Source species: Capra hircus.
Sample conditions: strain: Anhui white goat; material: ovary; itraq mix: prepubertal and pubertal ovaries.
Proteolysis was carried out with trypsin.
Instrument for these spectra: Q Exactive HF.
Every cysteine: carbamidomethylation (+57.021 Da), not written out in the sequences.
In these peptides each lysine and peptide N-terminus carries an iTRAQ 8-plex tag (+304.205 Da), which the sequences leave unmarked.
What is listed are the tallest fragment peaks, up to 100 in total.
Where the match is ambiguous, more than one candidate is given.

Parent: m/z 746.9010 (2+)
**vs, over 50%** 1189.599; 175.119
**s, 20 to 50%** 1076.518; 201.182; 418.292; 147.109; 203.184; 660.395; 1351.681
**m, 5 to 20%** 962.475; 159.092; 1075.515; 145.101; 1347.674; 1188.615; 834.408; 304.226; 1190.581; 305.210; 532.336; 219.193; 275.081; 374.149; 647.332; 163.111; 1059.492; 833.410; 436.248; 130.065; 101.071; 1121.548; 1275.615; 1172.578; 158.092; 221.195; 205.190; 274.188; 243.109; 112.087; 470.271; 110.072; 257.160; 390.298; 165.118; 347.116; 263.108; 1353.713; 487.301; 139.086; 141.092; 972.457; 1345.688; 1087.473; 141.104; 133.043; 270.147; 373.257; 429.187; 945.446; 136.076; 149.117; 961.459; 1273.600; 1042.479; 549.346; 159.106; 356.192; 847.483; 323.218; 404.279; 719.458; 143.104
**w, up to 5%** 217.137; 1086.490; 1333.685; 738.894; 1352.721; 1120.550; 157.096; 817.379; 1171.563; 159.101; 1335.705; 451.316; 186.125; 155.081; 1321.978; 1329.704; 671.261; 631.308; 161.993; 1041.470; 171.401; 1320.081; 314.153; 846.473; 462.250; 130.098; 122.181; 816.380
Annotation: 101.071 imm(Q), 112.087 imm(R-NH3), 133.043 imm(C(cam)), 158.092 y1-NH3, 159.092 imm(W), 175.119 y1, 257.160 y2-NH3, 274.188 y2, 305.210 intact tag, 373.257 y3, 374.149 internal CNV, 390.298 a1, 418.292 b1, 429.187 internal NQW, 470.271 y4-NH3, 487.301 y4, 532.336 b2, 647.332 y5, 660.395 b3, 816.380 y6-NH3, 833.410 y6, 846.473 b4, 961.459 y7, 1075.515 y8, 1120.550 b6
Shortlist: {"LNQWCNVVR": 0.99}
PTMs: only the fixed ones
Molecular formula: C58[13C]7H105N20[15N]O17S
Theoretical neutral mass: 1491.7923 Da
Share of listed intensity explained: 30%
Bond coverage: 8 of 8
Protein: Bifunctional glutamate/proline--tRNA ligase (EPRS1, A0A452FIH7)
Species: Capra hircus
Measured neutral mass: 1491.787 Da
Stretches of unproven order: none